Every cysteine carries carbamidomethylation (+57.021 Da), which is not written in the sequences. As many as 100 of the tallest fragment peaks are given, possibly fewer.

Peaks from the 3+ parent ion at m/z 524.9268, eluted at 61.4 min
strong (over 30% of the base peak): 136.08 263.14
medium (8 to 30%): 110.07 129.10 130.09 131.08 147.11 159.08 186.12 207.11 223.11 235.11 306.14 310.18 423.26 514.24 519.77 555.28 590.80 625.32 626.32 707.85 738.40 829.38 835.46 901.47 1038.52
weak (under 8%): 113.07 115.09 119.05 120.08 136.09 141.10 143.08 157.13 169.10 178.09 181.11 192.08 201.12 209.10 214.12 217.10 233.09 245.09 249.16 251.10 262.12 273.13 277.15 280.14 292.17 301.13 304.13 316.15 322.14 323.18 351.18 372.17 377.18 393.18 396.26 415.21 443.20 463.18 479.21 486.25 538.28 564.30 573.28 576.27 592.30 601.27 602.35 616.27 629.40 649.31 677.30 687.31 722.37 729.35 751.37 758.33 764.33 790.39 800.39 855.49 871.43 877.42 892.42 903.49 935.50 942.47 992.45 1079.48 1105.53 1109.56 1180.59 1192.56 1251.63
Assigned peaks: [(147.11, "y1"), (310.18, "y2"), (423.26, "y3"), (538.28, "y4"), (625.32, "y5"), (738.40, "y6"), (901.47, "y7"), (1038.52, "y8"), (519.77, "y8++"), (1109.56, "y9"), (555.28, "y9++"), (1180.59, "y10"), (590.80, "y10++"), (1251.63, "y11"), (626.32, "y11++"), (707.85, "y12++"), (751.37, "y13++"), (159.08, "b2"), (322.14, "b3"), (393.18, "b4"), (129.10, "y1-H2O"), (130.09, "y1-NH3"), (292.17, "y2-H2O"), (304.13, "b3-H2O"), (131.08, "a2"), (115.09, "int. AA-CO"), (143.08, "int. AA"), (181.11, "int. AH-CO"), (201.12, "int. LS"), (207.11, "int. YA-CO"), (209.10, "int. AH"), (214.12, "int. AAA"), (223.11, "int. SY-CO"), (233.09, "int. SY-H2O"), (235.11, "int. YA"), (249.16, "int. YL-CO"), (251.10, "int. SY"), (273.13, "int. HY-CO"), (277.15, "int. YL"), (280.14, "int. AAH"), (301.13, "int. HY"), (306.14, "int. YAA"), (316.15, "int. LSD"), (351.18, "int. AAAH"), (372.17, "int. AHY"), (377.18, "int. YAAA"), (443.20, "int. AAHY"), (479.21, "int. YLSD"), (110.07, "imm(H)"), (136.08, "imm(Y)")]
ID: ASYAAAHYLSDLYK
Certainty: near certain, 99%
PTMs: none; Calculated mass: 1571.7620 Da; Cleavages seen: 13 of 13; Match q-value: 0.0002; Protein: Membrane-bound lytic murein transglycosylase D (PBR_0735, D8DT56); Location: 198-211; Neutral mass: 1571.759 Da

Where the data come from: The biological source of the sample is Segatella baroniae B14. Sample conditions: strain: B14; material: cells; medium: M2-B. Digest: trypsin. Instrument used: Q Exactive HF. Fragmentation used: HCD.